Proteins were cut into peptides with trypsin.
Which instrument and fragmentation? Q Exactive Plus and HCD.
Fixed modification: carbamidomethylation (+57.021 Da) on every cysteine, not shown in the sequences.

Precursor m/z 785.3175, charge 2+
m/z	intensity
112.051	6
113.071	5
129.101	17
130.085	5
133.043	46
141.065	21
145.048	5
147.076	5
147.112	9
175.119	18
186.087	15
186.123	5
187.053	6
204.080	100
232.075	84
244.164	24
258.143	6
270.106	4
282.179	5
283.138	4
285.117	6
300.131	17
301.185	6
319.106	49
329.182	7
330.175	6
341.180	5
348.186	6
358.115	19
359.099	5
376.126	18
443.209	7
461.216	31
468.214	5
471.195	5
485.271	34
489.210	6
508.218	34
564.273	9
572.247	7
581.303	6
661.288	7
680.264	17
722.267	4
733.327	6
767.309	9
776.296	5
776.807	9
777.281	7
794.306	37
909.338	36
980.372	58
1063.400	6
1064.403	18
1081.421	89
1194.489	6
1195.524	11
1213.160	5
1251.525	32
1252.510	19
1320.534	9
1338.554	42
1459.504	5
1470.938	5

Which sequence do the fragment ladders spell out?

Precursor at m/z 785.3175 and 2+, hence neutral mass 1568.620 Da.

y series, read from the C-terminus, beginning at water plus a proton (19.018):
y1 147.112: +128.094 = K
y3 348.186: +201.074 = tentatively N + S, order unknown
y4 508.218: +160.032 = C(+57.02)
y6 680.264: +172.046 = tentatively D + G, order unknown
y7 794.306: +114.042 = N
y8 909.338: +115.032 = D
y9 980.372: +71.034 = A
y10 1081.421: +101.049 = T
y11 1194.489: +113.068 = L/I
y12 1251.525: +57.036 = G
y13 1338.554: +87.029 = S
What is left from the last y ion to MH+: 231.07 = tentatively A + C(+57.02), order unknown

Stepping through the b ions from the N-terminus, beginning from a proton (1.007):
b2 232.075: +231.068 = tentatively A + C(+57.02), order unknown
b3 319.106: +87.031 = S
b4 376.126: +57.020 = G
b5 489.210: +113.084 = L/I
b7 661.288: +172.078 = tentatively A + T, order unknown

So far the sequence reads <gap 231.068>SGLTADN<gap 172.046>C<gap 201.074>K, with masses in place of the unread parts. L stands for leucine or isoleucine, which have the same mass.

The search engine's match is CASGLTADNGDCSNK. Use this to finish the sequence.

231.068: C[Carbamidomethyl]A, 231.068 by calculation
172.046: GD, 172.048 by calculation
201.074: SN, 201.075 by calculation
Peptide mass: 1568.620 Da (calculated).

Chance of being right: 99%
Peak annotations: 147.112: y1; 348.186: y3; 508.218: y4; 680.264: y6; 794.306: y7; 909.338: y8; 980.372: y9; 1081.421: y10; 1194.489: y11; 1251.525: y12; 1338.554: y13; 232.075: b2; 319.106: b3; 376.126: b4; 489.210: b5; 661.288: b7; 129.101: y1-H2O; 130.085: y1-NH3; 330.175: y3-H2O; 776.296: y7-H2O; 777.281: y7-NH3; 1063.400: y10-H2O; 1064.403: y10-NH3; 1320.534: y13-H2O; 358.115: b4-H2O; 471.195: b5-H2O; 572.247: b6-H2O; 133.043: a1; 204.080: a2; 461.216: a5; 776.807: precursor-NH3 2+; 258.143: int. SGL; 329.182: int. ASGL